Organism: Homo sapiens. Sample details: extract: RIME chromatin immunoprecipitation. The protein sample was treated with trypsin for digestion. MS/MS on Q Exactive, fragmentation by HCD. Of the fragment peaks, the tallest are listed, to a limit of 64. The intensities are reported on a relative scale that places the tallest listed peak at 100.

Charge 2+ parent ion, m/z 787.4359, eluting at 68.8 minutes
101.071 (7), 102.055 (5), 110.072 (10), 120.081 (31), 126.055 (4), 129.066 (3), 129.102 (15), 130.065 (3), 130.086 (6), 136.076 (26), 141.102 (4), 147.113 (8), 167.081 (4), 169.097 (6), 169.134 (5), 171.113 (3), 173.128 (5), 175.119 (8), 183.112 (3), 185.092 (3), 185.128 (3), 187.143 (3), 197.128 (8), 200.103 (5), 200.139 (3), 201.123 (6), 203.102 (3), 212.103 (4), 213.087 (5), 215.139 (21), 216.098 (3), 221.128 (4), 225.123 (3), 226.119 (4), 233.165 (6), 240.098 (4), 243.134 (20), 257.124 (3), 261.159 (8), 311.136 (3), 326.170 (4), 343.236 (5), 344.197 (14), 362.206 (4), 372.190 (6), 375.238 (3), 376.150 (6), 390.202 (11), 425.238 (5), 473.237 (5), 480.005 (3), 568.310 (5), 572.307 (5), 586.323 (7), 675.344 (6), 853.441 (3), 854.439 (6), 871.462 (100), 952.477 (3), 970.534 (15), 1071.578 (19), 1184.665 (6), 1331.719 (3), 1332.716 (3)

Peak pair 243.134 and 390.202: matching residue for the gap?
gap=147.068; residue=phenylalanine (F); residue mass=147.068

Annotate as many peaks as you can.
102.055  a1
120.081  immonium F
169.134  int. VP-CO
173.128  int. TV-CO
175.119  y1
183.112  int. TV-H2O
197.128  int. VP
201.123  int. TV
215.139  a2
225.123  b2-H2O
233.165  int. IF-CO
243.134  b2
261.159  int. IF
362.206  a3
372.190  b3-H2O
375.238  y3
390.202  b3
586.323  b5-H2O
675.344  y7
854.439  y9-NH3
871.462  y9
970.534  y10
1071.578  y11
1184.665  y12
1331.719  y13
1332.716  y13 isotope

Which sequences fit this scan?
EIFLTVPVGGGESLR
Assignment confidence: 0.99

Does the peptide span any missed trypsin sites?
No site was missed.

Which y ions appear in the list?
y1, y3, y7, y9, y10, y11, y12 and y13.

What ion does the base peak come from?
The peak at m/z 871.462 comes from y9, that is, the last 9 residues (PVGGGESLR), charge 1+.